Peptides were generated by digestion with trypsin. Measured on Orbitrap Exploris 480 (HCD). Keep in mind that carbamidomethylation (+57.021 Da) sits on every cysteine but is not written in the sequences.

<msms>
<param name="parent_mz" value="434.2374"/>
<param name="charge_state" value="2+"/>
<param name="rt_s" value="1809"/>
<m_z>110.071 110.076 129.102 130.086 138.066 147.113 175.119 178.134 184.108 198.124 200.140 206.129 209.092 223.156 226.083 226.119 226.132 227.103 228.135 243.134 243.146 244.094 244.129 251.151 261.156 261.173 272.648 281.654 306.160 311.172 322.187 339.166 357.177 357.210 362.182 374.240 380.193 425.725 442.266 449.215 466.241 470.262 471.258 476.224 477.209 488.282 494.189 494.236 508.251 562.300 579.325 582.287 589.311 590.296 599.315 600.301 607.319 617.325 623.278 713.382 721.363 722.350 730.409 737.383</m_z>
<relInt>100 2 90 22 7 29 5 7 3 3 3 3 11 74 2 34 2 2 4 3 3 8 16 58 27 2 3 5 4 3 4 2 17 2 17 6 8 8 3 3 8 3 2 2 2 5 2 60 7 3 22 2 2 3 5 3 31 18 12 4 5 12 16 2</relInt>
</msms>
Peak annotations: 147.11 [y1] | 261.16 [y2] | 374.24 [y3] | 488.28 [y4] | 617.33 [y5] | 730.41 [y6] | 251.15 [b2] | 380.19 [b3] | 494.24 [b4] | 607.32 [b5] | 721.36 [b6] | 129.10 [y1-H2O] | 130.09 [y1-NH3] | 243.15 [y2-H2O] | 244.13 [y2-NH3] | 357.21 [y3-NH3] | 471.26 [y4-NH3] | 599.32 [y5-H2O] | 600.30 [y5-NH3] | 713.38 [y6-NH3] | 362.18 [b3-H2O] | 476.22 [b4-H2O] | 477.21 [b4-NH3] | 589.31 [b5-H2O] | 590.30 [b5-NH3] | 223.16 [a2] | 466.24 [a4] | 579.33 [a5] | 425.73 [p-NH3++] | 200.14 [int(NI-CO)] | 226.08 [int(EN-H2O)] | 228.14 [int(NI)] | 243.13 [int(IE)] | 244.09 [int(EN)] | 339.17 [int(IEN-H2O)] | 357.18 [int(IEN)] | 470.26 [int(IENI)] | 110.07 [imm(H)]
Match: HIENINK
Confidence in the match: 0.99
Calculated mass: 866.4610 Da | Precursor mass error: -0.9 ppm | Explained intensity: 82% | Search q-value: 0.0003 | Precursor neutral mass: 866.460 Da